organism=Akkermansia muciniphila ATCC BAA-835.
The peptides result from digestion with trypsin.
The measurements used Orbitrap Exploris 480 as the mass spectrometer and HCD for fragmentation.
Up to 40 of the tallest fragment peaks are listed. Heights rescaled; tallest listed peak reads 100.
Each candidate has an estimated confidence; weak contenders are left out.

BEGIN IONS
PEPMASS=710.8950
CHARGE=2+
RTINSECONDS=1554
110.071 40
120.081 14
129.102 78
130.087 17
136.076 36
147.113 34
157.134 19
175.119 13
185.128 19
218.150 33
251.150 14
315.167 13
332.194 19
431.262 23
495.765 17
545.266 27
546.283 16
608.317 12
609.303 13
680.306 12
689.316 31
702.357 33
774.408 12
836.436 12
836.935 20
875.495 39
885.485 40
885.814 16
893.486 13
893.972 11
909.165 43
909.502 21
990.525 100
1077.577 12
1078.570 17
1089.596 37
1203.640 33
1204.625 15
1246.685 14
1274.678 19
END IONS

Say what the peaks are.
y1 +K at 147.113 | y2 +A at 218.150 | y3 +N at 332.194 | y4 +V at 431.262 | y5 +D at 546.283 | y7 +LD at 774.408 | b7 at 875.495 | b8 +D at 990.525 | b8^2+ at 495.765 | b9 +V at 1089.596 | b10 +N at 1203.640 | b11 +A at 1274.678 | y1-18 at 129.102 | y1-17 at 130.087 | y3-17 at 315.167 | a11 at 1246.685 | immonium Y at 136.076

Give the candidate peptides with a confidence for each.
IYRLTLDDVNAK - 0.99

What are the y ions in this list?
y1, y2, y3, y4, y5 and y7.

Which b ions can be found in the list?
b7, b8, b9, b10 and b11.

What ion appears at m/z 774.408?
That's y7 at m/z 774.408, in other words the last 7 residues (LDDVNAK), charge 1+.

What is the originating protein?
Carboxyl-terminal protease (Amuc_1631, B2UM07), residues 680 to 691.